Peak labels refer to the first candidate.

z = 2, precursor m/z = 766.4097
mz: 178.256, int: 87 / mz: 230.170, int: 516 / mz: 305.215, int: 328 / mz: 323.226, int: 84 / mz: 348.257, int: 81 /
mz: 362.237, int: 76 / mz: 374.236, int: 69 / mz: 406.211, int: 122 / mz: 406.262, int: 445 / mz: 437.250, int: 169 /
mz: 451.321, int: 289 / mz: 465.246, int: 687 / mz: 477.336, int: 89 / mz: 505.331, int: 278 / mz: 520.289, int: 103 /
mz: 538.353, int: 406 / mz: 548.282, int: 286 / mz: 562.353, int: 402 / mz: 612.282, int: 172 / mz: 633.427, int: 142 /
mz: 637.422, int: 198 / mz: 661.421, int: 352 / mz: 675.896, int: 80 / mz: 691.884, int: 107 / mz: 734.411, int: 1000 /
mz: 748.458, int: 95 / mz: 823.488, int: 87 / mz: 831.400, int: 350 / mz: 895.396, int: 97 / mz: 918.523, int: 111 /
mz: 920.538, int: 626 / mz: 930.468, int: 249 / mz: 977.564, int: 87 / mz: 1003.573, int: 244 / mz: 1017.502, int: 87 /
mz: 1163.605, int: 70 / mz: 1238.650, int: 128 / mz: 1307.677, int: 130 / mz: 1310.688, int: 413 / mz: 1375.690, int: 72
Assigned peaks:
451.321 y(1)+ +K(+304.21)
538.353 y(2)+ +S
637.422 y(3)+ +V
823.488 y(5)+ +GE
920.538 y(6)+ +P
465.246 b(1)+ +(+304.21)-C(+57.02)
612.282 b(2)+ +M(+15.99)
895.396 b(5)+ +PGE
748.458 y(4)-H2O+
1003.573 y(7)-CH4SO+
548.282 b(2)-CH4SO+
831.400 b(5)-CH4SO+
930.468 b(6)-CH4SO+
1017.502 b(7)-CH4SO+
437.250 a(1)+
734.411 prec-CH4SO++
305.215 intact tag
Best hit: (+304.21)-C(+57.02)M(+15.99)PGEVSK(+304.21) [very strong]
PTMs: a TMTpro tag on the N-terminus, carbamidomethylation on C1, oxidation on M2 and a TMTpro tag on K8; Chemical formula: C52[13C]14H112N12[15N]4O20S2; Error: +1.1 ppm; Explained intensity: 57%; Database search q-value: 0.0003; Taxon: Mus musculus; Order not shown by the fragments: G4-E5

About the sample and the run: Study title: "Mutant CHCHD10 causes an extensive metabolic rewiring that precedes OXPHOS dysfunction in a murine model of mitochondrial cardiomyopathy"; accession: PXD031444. The sample comes from Mus musculus. Sample details: material: heart. Proteolysis was carried out with trypsin. The instrument was Orbitrap Fusion Lumos, and the fragmentation method was HCD.